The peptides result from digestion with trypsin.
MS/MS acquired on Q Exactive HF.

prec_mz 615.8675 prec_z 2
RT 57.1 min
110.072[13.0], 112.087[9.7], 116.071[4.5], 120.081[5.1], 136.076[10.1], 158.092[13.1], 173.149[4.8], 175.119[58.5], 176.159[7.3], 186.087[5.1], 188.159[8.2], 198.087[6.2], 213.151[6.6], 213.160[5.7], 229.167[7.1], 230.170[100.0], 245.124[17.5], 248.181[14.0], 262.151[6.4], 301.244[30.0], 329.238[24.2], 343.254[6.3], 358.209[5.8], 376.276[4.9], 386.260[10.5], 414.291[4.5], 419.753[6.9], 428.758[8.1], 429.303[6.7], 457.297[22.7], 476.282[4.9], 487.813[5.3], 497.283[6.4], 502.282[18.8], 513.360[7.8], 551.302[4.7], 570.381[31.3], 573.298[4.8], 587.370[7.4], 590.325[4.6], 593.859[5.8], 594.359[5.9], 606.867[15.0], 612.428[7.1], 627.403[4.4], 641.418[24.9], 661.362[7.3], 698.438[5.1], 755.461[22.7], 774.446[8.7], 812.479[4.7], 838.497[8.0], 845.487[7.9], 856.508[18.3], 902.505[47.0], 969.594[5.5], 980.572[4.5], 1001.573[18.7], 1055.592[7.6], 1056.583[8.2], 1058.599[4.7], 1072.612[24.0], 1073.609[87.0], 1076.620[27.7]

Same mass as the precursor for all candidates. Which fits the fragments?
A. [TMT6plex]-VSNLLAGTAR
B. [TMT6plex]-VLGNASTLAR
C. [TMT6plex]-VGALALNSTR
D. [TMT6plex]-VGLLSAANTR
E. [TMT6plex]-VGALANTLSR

The answer is E, [TMT6plex]-VGALANTLSR.

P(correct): 99%
Peak labels: 175.119: y(1), 262.151: y(2), 476.282: y(4), 590.325: y(5), 661.362: y(6), 774.446: y(7), 845.487: y(8), 902.505: y(9), 329.238: b(1), 386.260: b(2), 457.297: b(3), 570.381: b(4), 641.418: b(5), 755.461: b(6), 856.508: b(7), 969.594: b(8), 158.092: y(1)-NH3, 245.124: y(2)-NH3, 358.209: y(3)-NH3, 573.298: y(5)-NH3, 838.497: b(7)-H2O, 301.244: a(1), 429.303: a(3), 606.867: parent-H2O²⁺, 186.087: internal AN, 112.087: imm. R-NH3, 230.170: cleaved tag